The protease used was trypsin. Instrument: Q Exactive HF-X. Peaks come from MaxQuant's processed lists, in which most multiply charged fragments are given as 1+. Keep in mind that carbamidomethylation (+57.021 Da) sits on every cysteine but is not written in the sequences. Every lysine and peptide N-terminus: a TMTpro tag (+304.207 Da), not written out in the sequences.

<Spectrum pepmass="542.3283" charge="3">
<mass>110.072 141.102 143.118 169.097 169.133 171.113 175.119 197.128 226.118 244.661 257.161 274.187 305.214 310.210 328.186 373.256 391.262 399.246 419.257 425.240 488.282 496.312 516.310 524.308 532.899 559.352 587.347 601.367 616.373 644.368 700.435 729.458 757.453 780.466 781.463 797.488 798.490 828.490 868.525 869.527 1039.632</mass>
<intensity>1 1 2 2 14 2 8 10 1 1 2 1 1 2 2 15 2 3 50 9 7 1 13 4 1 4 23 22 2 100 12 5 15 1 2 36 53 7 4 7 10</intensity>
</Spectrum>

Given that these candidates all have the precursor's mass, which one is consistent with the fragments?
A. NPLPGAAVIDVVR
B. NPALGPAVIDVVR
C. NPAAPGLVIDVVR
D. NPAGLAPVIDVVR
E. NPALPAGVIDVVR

D, namely NPAGLAPVIDVVR. b and y ions with a match: 8 for A, 11 for B, 9 for C, 15 for D and 13 for E.

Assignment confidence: 99%
Peak annotations: y(1) (175.119); y(2) (274.187); y(3) (373.256); y(4) (488.282); y(5) (601.367); y(6) (700.435); y(7) (797.488); y(7)(2+) (399.246); y(8) (868.525); b(1) (419.257); b(2) (516.310); b(3) (587.347); b(4) (644.368); b(5) (757.453); b(6) (828.490); y(2)-NH3 (257.161); y(7)-NH3 (780.466); a(1) (391.262); a(3) (559.352); a(4) (616.373); a(5) (729.458); PA-CO internal (141.102); GL-CO internal (143.118); PA internal (169.097); PV-CO internal (169.133); GL internal (171.113); PV internal (197.128); PAG internal (226.118); PVI internal (310.210); VID internal (328.186); PVID internal (425.240); PVIDV internal (524.308); intact tag (305.214)